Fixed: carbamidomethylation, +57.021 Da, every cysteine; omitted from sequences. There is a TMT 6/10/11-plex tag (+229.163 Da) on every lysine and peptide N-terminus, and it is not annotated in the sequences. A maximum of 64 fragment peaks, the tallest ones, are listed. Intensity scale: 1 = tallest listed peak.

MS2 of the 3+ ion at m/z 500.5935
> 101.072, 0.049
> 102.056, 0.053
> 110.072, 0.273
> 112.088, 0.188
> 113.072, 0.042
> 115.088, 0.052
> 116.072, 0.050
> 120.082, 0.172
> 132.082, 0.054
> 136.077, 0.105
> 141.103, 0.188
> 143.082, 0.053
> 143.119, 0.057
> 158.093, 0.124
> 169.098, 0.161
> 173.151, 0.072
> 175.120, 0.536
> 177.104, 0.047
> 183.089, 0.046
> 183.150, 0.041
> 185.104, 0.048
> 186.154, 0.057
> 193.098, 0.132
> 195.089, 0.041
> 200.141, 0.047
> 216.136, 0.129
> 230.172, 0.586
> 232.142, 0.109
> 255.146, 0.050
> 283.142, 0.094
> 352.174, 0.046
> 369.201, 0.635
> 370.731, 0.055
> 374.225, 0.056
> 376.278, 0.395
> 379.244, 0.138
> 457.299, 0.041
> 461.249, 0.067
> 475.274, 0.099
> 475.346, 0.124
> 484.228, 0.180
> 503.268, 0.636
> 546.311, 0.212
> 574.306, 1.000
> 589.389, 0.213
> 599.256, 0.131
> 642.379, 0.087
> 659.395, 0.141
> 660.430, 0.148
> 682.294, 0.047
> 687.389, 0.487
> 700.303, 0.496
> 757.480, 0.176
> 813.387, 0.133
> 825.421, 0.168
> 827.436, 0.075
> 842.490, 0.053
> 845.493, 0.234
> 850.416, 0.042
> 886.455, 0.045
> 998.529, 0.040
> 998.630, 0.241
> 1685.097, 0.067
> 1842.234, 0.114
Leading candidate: SGEALITDDHGR (99%)
PTMs: only the fixed ones | Error: +0.5 ppm | Bonds covered: 10 of 11 | Species: Cupriavidus necator
Ions assigned:
imm. E	102.06
imm. H	110.07
imm. R-NH3	112.09
y1-NH3	158.09
y1	175.12
y3^2+	185.10
internal HG	195.09
tag ion	230.17
y2	232.14
y3-NH3	352.17
y3	369.20
b2	374.23
a3	475.27
y4	484.23
b3	503.27
a4	546.31
b4	574.31
y5	599.26
a5	659.40
y6-H2O	682.29
b5	687.39
y6	700.30
y7	813.39

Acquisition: The sample was obtained from Cupriavidus necator H16. Experimental condition: strain: H16; material: cells. The digestion used trypsin. The experiment used Q Exactive as its mass spectrometer. The peak lists were processed by MaxQuant, which moves fragments of known charge to their 1+ m/z.